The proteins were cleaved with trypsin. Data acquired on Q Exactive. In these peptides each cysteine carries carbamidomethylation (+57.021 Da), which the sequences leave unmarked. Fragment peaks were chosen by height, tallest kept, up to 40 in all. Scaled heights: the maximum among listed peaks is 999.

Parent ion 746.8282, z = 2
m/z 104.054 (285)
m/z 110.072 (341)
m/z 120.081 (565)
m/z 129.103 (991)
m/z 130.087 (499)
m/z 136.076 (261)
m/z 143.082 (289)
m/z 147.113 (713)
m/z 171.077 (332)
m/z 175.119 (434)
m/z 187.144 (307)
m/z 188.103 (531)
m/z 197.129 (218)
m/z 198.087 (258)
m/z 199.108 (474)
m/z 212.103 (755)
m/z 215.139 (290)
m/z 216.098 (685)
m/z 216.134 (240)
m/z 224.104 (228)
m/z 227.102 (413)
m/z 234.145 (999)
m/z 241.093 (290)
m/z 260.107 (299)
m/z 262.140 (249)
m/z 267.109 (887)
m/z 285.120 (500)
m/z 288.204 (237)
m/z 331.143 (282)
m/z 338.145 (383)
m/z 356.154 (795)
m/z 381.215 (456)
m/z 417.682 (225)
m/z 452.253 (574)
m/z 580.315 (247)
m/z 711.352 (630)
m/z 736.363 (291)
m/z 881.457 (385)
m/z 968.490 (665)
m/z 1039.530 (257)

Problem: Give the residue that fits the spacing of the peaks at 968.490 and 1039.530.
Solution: Between the peaks lies a gap of 71.040, matching alanine (A), for which the residue mass is 71.037.

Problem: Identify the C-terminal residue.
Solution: Lysine [K].

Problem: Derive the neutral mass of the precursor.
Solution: (m/z − 1.00728) × 2 = 1491.642 Da.

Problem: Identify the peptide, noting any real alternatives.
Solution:
* NTS(+79.97)AASGIMQAFSK, probable, 95%

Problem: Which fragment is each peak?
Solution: imm(M) (104.054), imm(F) (120.081), y1-H2O (129.103), y1-NH3 (130.087), int. AA (143.082), y1 (147.113), a2 (188.103), b2-H2O (198.087), b2 (216.098), y2-H2O (216.134), y2 (234.145), int. MQ (260.107), b3-H3PO4 (285.120), int. MQA (331.143), b4-H3PO4 (356.154), y3 (381.215), y4 (452.253), y5 (580.315), y6 (711.352), y8 (881.457), y9 (968.490), y10 (1039.530)

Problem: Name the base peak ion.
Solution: Ion y2 is the peak at m/z 234.145: the last 2 residues (SK), charge 1+.